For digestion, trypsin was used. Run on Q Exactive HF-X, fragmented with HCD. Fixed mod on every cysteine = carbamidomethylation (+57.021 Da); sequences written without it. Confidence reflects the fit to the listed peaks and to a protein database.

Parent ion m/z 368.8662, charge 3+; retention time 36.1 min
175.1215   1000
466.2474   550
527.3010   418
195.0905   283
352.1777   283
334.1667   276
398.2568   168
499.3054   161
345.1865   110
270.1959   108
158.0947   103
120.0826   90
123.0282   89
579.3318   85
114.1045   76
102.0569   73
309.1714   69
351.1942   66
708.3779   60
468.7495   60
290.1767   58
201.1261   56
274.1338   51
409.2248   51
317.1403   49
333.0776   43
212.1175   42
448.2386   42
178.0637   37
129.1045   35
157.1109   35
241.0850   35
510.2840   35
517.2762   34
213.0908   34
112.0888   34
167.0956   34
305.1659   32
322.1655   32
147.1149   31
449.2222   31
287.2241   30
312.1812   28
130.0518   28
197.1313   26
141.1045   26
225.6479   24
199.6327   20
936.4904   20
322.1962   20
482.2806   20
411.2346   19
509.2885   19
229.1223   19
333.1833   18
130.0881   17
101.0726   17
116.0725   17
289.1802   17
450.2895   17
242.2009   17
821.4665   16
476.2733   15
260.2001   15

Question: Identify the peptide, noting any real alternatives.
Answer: APDLEEFKR, probability 0.99

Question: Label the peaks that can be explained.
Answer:
102.0569  imm(E)
112.0888  imm(R-NH3)
120.0826  imm(F)
141.1045  a2
157.1109  y1-H2O
158.0947  y1-NH3
175.1215  y1
225.6479  y3²⁺
345.1865  y8³⁺
411.2346  y6²⁺
450.2895  y3
468.7495  y7²⁺
517.2762  y8²⁺
579.3318  y4
708.3779  y5
821.4665  y6
936.4904  y7